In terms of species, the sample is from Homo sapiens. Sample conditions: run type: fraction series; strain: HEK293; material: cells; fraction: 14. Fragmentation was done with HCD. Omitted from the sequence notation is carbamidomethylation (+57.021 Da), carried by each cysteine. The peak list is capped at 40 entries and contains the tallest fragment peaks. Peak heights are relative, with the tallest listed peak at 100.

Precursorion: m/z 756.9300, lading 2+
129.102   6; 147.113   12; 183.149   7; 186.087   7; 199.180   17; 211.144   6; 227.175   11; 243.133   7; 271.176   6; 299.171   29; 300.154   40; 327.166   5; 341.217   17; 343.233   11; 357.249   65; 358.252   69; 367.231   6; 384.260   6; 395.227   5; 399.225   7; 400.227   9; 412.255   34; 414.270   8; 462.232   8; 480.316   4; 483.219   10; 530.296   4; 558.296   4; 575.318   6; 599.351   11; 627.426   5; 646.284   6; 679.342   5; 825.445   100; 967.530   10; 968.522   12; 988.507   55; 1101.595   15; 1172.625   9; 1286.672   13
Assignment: LINALYPEGQAPVK
Assignment confidence: 0.99
Modifications: none
Molecular formula: C70H113N17O20
Monoisotopic mass: 1511.8348 Da
Mass error: +7.0 ppm
Explained intensity: 58%
Marked peaks:
129.102   6 = y1-H2O+; 147.113   12 = y1+; 183.149   7 = unassigned; 186.087   7 = int. NA; 199.180   17 = a2+; 211.144   6 = unassigned; 227.175   11 = b2+; 243.133   7 = unassigned; 271.176   6 = unassigned; 299.171   29 = int. INA; 300.154   40 = unassigned; 327.166   5 = unassigned; 341.217   17 = b3+; 343.233   11 = y3+; 357.249   65 = unassigned; 358.252   69 = unassigned; 367.231   6 = unassigned; 384.260   6 = a4+; 395.227   5 = b4-NH3+; 399.225   7 = unassigned; 400.227   9 = unassigned; 412.255   34 = b4+; 414.270   8 = y4+; 462.232   8 = int. NALY; 480.316   4 = unassigned; 483.219   10 = int. PEGQA; 530.296   4 = unassigned; 558.296   4 = unassigned; 575.318   6 = unassigned; 599.351   11 = y6+; 627.426   5 = unassigned; 646.284   6 = unassigned; 679.342   5 = unassigned; 825.445   100 = y8+; 967.530   10 = unassigned; 968.522   12 = unassigned; 988.507   55 = y9+; 1101.595   15 = y10+; 1172.625   9 = y11+; 1286.672   13 = y12+